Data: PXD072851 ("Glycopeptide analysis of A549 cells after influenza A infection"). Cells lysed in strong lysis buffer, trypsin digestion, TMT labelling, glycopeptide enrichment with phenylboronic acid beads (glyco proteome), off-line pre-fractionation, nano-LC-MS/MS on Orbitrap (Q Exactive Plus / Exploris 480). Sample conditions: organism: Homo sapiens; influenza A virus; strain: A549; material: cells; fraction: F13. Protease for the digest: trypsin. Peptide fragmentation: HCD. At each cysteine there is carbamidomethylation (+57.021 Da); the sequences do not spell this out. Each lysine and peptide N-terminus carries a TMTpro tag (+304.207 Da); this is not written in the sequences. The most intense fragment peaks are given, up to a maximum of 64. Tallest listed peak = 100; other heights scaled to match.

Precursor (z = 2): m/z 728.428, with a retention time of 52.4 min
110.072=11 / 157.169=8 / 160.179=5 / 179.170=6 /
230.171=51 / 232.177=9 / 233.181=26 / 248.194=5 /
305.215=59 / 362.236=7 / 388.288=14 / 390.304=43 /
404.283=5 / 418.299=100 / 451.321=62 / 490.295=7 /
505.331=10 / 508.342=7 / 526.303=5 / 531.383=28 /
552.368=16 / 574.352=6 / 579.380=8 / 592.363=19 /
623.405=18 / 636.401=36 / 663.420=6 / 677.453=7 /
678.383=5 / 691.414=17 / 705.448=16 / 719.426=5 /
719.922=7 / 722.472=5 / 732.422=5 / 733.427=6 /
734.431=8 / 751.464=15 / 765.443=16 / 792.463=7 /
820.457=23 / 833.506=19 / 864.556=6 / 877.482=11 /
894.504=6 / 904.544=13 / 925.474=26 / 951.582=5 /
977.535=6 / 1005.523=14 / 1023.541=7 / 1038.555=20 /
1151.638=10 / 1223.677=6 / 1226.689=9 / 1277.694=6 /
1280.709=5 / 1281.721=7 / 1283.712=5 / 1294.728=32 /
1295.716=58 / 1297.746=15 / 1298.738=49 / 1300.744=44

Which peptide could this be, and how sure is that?
- LLCEGQK, probability 0.99

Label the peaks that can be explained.
tag ion	305.215
a1	390.304
b1	418.299
y1	451.321
b2	531.383
y2	579.380
y3	636.401
a3	663.420
b3	691.414
precursor-H2O(2+)	719.426
precursor-NH3(2+)	719.922
y4	765.443
a4	792.463
b4	820.457
b5	877.482
y5	925.474
y6	1038.555

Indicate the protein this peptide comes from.
Threonine aspartase 1 (TASP1, Q9H6P5, Homo sapiens), residues 146 to 152.

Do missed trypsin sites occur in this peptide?
Count: 0.

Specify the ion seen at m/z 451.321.
m/z 451.321, ion y1, the last residue (K), charge 1+.